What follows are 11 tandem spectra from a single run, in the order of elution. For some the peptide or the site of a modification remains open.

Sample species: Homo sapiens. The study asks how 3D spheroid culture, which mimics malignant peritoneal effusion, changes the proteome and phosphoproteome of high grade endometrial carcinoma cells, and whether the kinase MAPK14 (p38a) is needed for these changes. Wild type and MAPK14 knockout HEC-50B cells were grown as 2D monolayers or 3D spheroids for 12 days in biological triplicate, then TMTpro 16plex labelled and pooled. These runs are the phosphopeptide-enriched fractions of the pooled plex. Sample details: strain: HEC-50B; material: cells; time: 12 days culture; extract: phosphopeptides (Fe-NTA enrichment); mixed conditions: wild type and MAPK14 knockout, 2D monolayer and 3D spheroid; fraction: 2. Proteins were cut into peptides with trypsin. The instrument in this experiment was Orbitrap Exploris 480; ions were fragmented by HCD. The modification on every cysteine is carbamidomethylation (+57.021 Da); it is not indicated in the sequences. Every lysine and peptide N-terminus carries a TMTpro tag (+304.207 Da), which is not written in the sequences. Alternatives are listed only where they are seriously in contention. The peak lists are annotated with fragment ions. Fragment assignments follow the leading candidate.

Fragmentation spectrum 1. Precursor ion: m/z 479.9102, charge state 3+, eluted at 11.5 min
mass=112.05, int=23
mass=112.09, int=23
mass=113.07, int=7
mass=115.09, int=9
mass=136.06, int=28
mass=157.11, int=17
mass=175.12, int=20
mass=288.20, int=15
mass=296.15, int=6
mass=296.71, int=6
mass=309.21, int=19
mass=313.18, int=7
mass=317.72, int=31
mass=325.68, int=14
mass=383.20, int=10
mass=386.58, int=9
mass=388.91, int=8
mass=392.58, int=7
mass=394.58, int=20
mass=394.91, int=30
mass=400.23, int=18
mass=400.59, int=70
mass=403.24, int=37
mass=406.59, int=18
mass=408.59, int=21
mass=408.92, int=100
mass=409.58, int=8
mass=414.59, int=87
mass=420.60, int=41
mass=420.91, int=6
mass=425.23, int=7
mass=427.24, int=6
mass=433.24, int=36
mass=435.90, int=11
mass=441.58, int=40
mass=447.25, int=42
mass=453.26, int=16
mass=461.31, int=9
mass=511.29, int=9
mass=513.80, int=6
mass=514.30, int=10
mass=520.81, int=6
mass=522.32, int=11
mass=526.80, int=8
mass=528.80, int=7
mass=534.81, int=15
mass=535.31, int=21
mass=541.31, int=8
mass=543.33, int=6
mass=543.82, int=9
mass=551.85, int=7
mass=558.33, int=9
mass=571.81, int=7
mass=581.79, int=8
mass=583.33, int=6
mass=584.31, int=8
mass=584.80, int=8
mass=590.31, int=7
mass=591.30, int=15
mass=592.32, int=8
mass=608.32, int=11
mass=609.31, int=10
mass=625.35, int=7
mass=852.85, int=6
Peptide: no reliable match

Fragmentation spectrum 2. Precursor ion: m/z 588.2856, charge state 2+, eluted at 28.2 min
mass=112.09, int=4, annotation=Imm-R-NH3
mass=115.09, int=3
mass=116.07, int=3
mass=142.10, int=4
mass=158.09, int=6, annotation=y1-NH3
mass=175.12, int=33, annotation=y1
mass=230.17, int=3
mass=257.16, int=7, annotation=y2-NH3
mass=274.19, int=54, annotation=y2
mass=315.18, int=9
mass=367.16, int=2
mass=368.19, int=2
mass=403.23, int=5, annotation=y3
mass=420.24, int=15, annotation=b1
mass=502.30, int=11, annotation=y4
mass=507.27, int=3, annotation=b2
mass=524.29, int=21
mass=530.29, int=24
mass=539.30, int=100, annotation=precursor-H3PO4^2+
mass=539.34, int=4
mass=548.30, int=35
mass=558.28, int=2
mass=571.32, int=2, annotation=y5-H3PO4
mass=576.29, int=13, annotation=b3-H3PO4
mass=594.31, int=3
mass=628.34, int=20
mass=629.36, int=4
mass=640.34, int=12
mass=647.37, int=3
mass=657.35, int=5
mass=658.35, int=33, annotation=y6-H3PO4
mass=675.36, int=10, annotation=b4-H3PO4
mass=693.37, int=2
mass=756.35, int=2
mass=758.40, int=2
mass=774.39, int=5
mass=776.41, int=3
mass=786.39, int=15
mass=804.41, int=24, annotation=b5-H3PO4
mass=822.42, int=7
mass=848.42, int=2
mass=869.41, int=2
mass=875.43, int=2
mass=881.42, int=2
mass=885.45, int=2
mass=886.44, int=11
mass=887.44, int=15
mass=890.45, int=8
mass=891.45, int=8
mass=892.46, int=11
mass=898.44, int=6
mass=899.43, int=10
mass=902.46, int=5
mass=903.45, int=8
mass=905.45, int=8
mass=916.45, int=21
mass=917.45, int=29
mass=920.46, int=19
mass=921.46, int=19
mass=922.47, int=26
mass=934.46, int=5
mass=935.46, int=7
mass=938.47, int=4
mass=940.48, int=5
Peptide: DSS(ph)VEVR (90%)

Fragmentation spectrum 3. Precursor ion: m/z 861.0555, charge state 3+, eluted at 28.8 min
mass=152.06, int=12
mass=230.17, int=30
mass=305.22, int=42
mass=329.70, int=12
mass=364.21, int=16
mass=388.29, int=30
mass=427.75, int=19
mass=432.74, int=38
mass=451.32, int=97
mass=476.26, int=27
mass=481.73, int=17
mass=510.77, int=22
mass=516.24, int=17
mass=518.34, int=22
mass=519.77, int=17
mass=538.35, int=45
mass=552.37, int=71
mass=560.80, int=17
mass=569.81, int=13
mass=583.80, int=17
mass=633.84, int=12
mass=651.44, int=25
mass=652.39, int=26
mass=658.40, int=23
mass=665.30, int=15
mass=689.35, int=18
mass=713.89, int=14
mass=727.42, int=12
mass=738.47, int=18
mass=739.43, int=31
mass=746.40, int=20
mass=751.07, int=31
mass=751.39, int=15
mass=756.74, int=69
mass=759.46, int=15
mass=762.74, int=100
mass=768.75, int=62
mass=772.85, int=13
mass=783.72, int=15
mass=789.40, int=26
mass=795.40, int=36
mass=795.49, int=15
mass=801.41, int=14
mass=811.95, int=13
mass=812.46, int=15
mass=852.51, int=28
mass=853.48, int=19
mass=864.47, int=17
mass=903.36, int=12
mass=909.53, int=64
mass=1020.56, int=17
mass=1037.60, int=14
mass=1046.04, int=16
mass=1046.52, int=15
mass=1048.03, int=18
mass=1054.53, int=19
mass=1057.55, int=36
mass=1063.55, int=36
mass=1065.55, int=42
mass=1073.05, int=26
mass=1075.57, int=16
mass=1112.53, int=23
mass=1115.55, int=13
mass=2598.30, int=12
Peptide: no peptide assigned

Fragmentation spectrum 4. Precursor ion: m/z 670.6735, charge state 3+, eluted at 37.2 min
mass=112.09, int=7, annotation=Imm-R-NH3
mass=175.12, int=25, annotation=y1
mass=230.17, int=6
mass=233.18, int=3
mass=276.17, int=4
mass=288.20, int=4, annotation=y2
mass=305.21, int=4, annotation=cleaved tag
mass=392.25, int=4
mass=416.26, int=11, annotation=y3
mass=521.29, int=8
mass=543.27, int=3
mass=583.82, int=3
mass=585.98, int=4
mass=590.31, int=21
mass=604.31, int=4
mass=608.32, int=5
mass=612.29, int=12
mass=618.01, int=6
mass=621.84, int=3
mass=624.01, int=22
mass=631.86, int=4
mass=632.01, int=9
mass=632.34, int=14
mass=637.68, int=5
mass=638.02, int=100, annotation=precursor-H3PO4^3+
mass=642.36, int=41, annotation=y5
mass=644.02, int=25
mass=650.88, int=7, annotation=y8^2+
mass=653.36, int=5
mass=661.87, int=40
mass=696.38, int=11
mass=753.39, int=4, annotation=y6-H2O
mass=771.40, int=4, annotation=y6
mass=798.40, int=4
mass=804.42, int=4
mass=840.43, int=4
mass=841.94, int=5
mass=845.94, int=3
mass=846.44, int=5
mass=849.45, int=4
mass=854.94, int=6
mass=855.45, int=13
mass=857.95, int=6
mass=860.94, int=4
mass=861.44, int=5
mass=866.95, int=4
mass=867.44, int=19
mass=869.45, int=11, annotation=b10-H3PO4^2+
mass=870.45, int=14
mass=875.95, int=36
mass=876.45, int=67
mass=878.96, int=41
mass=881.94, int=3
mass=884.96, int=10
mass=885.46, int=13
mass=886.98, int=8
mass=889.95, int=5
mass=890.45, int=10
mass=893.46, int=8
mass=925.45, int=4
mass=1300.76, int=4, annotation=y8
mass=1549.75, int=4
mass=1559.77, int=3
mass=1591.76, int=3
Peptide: S(ph)AS(ph)PKEPEQLR (55%); or anything else (45%)

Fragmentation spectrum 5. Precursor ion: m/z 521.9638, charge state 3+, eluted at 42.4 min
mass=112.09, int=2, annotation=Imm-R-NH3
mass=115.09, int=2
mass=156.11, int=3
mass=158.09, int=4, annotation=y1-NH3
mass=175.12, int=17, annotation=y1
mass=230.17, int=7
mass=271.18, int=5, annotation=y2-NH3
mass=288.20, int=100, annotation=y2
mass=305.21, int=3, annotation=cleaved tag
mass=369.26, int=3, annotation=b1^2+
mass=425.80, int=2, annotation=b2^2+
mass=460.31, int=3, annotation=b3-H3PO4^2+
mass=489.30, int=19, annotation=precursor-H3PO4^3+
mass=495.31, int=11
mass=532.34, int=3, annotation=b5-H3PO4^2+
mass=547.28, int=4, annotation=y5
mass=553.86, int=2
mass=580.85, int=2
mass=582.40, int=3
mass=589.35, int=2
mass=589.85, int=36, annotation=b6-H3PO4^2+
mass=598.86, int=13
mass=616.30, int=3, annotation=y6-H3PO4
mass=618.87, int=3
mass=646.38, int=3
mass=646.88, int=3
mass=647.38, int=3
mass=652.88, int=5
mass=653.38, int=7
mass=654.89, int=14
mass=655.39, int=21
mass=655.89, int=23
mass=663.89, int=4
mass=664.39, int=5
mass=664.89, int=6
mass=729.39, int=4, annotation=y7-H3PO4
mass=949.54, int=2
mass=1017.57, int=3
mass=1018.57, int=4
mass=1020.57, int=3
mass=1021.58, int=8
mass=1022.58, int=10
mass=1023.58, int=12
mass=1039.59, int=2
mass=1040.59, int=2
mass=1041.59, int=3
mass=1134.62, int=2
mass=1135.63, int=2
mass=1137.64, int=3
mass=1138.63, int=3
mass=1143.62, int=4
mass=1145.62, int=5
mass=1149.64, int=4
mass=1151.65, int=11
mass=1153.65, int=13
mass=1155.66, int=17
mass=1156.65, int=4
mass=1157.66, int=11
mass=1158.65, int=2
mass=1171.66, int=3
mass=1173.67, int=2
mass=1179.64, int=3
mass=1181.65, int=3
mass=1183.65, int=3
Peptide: KLS(ph)SGDLR (80%); or anything else (20%)

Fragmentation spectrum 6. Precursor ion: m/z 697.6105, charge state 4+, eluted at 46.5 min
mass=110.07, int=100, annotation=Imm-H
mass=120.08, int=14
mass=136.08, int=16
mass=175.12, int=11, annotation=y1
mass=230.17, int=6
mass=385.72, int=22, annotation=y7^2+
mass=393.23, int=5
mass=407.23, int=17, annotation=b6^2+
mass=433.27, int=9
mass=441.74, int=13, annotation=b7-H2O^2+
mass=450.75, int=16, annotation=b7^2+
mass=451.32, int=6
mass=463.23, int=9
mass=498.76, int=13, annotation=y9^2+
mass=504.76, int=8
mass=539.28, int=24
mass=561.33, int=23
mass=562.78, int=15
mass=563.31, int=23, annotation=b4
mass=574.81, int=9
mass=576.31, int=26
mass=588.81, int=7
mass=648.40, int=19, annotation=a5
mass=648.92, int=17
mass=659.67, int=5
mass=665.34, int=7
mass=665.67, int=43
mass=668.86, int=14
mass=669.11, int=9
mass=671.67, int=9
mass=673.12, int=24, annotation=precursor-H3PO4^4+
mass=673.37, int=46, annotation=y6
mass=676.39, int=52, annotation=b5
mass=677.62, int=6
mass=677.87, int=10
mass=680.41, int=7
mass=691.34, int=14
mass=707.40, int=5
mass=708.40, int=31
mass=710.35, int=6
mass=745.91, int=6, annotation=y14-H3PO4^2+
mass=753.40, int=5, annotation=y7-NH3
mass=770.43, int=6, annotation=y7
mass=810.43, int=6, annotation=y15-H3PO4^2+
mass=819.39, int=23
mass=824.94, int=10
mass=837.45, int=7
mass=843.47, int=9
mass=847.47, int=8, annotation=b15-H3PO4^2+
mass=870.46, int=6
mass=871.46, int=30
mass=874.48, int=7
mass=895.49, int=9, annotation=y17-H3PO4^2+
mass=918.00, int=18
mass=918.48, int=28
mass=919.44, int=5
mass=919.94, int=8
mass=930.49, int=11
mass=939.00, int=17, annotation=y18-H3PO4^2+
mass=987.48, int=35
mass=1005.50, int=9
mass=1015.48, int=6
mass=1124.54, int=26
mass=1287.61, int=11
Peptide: SGGGLHSVAEGVRLS(ph)PEPGREGVR (90%)

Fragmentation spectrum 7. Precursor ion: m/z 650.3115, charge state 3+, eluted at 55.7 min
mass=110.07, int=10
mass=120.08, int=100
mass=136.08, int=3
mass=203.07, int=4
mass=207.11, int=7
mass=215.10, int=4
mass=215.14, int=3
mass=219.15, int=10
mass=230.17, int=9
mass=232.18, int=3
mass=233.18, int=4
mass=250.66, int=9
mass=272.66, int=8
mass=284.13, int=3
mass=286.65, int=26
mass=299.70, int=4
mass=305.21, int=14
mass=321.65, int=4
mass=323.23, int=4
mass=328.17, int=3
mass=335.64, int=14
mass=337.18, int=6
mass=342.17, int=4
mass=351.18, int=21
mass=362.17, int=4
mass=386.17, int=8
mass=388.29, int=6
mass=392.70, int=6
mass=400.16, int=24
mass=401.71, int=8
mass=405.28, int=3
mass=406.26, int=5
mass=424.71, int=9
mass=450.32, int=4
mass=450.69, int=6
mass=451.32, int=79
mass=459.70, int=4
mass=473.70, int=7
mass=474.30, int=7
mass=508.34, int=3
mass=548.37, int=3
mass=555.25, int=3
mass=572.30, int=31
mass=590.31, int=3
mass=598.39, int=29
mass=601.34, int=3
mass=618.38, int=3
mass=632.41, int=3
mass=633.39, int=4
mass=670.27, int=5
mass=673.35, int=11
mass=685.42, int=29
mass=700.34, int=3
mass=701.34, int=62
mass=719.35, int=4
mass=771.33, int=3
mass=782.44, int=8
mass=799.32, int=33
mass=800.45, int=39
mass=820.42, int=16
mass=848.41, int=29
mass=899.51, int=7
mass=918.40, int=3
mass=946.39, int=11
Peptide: none found

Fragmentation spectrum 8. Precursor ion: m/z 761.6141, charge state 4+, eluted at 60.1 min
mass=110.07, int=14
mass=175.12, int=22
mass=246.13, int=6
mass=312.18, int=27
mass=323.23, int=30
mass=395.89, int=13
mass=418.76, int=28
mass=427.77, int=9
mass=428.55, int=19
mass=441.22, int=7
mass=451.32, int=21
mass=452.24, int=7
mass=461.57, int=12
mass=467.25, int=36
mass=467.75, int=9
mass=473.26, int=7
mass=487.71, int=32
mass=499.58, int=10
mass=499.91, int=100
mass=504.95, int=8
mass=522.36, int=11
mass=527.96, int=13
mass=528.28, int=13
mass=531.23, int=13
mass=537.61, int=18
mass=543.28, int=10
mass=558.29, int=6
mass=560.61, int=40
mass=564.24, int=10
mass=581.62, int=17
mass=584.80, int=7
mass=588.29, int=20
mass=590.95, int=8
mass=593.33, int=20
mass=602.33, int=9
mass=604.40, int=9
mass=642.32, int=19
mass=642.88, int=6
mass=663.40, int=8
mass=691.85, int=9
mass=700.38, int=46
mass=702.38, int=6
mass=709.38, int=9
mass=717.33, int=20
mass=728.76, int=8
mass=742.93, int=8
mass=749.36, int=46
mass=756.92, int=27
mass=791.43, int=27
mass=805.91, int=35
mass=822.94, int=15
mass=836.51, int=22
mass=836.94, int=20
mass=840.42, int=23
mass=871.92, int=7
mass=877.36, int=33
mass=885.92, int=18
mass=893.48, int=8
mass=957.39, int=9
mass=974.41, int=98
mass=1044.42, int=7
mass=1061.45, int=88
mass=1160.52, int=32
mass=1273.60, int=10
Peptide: unassigned

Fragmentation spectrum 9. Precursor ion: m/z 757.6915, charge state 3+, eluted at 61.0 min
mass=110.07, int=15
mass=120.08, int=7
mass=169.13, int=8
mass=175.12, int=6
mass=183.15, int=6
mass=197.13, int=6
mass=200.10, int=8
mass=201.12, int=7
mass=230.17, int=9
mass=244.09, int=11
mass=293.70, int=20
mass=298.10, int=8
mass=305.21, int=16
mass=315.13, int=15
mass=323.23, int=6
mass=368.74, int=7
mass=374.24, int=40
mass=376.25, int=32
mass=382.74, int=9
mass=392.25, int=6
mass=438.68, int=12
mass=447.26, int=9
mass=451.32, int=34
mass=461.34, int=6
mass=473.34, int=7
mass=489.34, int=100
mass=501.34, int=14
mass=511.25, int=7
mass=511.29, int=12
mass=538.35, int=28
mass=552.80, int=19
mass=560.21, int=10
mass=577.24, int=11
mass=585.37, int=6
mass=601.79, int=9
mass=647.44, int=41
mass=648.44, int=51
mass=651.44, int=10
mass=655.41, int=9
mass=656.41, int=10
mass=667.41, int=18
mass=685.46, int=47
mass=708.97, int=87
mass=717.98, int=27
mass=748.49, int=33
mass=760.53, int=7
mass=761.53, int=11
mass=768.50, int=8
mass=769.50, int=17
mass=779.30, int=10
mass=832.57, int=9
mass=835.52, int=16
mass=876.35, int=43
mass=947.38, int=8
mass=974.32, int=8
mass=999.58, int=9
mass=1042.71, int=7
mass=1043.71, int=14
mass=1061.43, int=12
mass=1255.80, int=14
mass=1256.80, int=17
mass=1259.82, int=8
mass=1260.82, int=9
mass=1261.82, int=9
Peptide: no peptide assigned

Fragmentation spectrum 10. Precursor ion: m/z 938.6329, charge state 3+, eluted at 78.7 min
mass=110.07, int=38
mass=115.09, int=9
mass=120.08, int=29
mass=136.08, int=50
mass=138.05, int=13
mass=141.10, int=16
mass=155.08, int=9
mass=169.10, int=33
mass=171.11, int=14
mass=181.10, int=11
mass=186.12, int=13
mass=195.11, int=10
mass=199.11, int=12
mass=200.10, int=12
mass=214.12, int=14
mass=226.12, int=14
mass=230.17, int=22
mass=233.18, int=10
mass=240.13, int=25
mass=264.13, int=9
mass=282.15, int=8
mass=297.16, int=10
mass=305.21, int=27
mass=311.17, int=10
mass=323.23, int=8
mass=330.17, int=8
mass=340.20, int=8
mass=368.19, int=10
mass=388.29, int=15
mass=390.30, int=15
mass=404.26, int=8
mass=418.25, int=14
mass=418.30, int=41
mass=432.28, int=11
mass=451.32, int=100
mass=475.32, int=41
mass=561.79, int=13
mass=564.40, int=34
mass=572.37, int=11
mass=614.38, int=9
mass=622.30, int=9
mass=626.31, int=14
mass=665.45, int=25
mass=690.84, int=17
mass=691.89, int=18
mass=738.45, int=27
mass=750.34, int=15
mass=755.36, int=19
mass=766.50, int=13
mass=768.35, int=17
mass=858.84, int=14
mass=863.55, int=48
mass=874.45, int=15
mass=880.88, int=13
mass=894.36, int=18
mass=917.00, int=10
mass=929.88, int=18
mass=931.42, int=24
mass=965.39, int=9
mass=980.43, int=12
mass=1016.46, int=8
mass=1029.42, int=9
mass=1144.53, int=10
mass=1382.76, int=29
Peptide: no peptide assigned

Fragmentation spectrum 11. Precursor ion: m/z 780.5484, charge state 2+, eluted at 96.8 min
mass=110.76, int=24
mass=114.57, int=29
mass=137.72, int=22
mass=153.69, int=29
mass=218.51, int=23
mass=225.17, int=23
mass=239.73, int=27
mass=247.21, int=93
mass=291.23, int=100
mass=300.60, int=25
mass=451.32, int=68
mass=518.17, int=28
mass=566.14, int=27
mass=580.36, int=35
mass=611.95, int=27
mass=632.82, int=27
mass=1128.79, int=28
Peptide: no reliable match